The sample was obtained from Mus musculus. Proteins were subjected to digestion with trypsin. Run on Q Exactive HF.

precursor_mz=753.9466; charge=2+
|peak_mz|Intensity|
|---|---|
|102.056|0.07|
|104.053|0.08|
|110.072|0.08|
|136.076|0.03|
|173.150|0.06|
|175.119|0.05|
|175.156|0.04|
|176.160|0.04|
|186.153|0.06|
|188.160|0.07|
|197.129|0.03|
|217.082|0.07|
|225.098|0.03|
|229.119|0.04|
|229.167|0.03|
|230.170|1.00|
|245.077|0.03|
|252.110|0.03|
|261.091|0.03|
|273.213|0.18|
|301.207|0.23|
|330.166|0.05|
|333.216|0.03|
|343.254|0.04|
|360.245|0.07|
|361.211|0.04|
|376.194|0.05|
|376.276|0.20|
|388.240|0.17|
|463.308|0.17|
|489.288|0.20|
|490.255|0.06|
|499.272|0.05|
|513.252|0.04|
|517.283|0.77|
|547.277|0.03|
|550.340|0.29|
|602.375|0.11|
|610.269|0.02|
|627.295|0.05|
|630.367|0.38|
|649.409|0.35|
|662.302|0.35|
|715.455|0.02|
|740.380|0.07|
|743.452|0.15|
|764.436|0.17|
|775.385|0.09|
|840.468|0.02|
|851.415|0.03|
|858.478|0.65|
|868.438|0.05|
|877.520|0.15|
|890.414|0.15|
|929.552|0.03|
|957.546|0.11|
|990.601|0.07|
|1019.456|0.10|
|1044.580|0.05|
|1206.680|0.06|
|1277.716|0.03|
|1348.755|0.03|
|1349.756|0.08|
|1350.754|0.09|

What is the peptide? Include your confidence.
(tmt)-ASEIIDVSSK(tmt) [confident]

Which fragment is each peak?
- Imm-E, 102.056
- int. SE, 217.082
- int. ID, 229.119
- tag ion, 230.170
- a1, 273.213
- b1, 301.207
- int. SEI, 330.166
- a2, 360.245
- y1, 376.276
- b2, 388.240
- y2, 463.308
- a3, 489.288
- b3-H2O, 499.272
- b3, 517.283
- y3, 550.340
- a4, 602.375
- b4, 630.367
- y4, 649.409
- a5, 715.455
- b5, 743.452
- y5, 764.436
- b6-H2O, 840.468
- b6, 858.478
- y6, 877.520
- a7, 929.552
- b7, 957.546
- y7, 990.601
- b8, 1044.580
- y9, 1206.680

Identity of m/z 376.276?
m/z: 376.276 | Ion: y1 | Description: the last residue (K), charge 1+

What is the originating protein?
Titin (Ttn, A2ASS6), residues 9912 to 9921.

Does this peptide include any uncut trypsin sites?
Missed cleavages: none.